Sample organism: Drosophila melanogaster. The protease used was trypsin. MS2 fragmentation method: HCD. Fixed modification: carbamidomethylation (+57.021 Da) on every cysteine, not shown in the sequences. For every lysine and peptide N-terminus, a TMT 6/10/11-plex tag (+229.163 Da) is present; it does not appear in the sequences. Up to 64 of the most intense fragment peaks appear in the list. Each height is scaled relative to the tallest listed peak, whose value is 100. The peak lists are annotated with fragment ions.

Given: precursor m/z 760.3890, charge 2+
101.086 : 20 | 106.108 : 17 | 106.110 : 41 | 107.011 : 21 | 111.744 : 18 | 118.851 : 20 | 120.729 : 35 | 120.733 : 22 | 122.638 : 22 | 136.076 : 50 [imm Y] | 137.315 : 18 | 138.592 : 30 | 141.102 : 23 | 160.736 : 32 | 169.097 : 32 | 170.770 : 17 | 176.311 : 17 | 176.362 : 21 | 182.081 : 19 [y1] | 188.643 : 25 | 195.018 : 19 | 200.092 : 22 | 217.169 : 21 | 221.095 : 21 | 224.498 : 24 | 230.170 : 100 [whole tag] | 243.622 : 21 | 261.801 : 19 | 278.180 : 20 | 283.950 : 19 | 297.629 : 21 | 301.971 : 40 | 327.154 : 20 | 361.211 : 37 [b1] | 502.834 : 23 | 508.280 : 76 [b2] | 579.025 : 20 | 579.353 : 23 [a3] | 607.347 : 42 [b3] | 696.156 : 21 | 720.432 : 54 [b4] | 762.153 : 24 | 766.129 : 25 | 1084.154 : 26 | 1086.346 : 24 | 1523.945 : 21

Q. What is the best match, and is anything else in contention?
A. MFVLYETPAGY [high]

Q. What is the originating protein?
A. Nucleolar protein 58 (nop5, Q9VM69), residues 1 to 11; number of other genes with the same peptide: 1.

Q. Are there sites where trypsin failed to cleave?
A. It has none.